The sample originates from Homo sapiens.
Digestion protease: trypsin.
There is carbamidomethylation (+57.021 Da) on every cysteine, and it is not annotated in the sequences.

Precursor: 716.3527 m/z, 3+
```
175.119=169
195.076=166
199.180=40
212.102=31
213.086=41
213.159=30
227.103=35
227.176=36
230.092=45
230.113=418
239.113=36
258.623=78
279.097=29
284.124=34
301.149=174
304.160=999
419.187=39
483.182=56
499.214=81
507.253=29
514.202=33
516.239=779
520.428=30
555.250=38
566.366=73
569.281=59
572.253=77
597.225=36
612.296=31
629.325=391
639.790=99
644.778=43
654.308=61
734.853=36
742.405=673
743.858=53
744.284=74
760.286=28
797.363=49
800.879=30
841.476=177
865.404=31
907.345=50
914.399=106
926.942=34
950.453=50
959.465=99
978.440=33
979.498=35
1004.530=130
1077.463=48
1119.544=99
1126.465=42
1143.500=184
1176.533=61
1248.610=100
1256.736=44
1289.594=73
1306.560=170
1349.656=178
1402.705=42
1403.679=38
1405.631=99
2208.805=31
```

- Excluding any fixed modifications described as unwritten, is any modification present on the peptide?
  The answer is no.

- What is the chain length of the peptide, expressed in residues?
  Peptide length = 18 residues.

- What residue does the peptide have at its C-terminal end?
  Arginine [R].

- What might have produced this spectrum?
  - TQAVFNHTEDYVLLPDER [99%]

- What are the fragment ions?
  175.119: y1, 304.160: y2, 419.187: y3, 516.239: y4, 258.623: y4^2+, 629.325: y5, 742.405: y6, 841.476: y7, 1004.530: y8, 1248.610: y10, 1349.656: y11, 743.858: y12^2+, 800.879: y13^2+, 959.465: y16^2+, 230.113: b2, 301.149: b3, 1143.500: b10, 572.253: b10^2+, 1306.560: b11, 1405.631: b12, 499.214: y4-NH3, 612.296: y5-NH3, 734.853: y12-H2O^2+, 865.404: y14-H2O^2+, 950.453: y16-H2O^2+, 212.102: b2-H2O, 213.086: b2-NH3, 284.124: b3-NH3, 1126.465: b10-NH3, 644.778: b11-H2O^2+, 199.180: internal LL-CO, 213.159: internal VL, 227.176: internal LL, 239.113: internal HT, 279.097: internal DY, 483.182: internal HTED

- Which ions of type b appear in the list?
  b2, b3, b10, b11 and b12.

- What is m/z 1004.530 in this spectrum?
  That's y8 at m/z 1004.530, in other words the last 8 residues (YVLLPDER), charge 1+.

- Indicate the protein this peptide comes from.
  Cleavage stimulation factor subunit 1 (CSTF1, Q05048), residues 357 to 374.